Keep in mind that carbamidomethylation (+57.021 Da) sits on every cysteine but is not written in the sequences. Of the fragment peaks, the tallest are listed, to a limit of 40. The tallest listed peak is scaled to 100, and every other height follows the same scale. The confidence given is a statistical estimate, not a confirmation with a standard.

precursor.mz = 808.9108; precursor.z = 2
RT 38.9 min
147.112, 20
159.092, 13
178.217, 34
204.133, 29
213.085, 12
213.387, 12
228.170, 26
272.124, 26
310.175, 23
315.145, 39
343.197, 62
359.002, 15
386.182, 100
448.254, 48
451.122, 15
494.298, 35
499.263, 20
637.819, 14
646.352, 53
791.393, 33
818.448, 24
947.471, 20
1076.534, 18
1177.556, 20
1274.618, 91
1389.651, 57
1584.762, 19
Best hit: VKDPTEEATPTPFGK
Confidence in the match: 0.99
Formula: C72H113N17O25; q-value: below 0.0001; Organism: Homo sapiens
Interpreted peaks:
147.112,y1 +K
204.133,y2 +G
448.254,y4 +PF
646.352,y6 +PT
818.448,y8 +AT
947.471,y9 +E
1076.534,y10 +E
1177.556,y11 +T
1274.618,y12 +P
637.819,y12(2+)
1389.651,y13 +D
228.170,b2 +VK
343.197,b3 +D
213.085,int DP

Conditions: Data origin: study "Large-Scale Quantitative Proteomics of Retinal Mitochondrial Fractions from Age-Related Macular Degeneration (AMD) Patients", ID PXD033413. Origin (species): Homo sapiens. Digestion enzyme: trypsin. The peptides were measured on Orbitrap Fusion Lumos.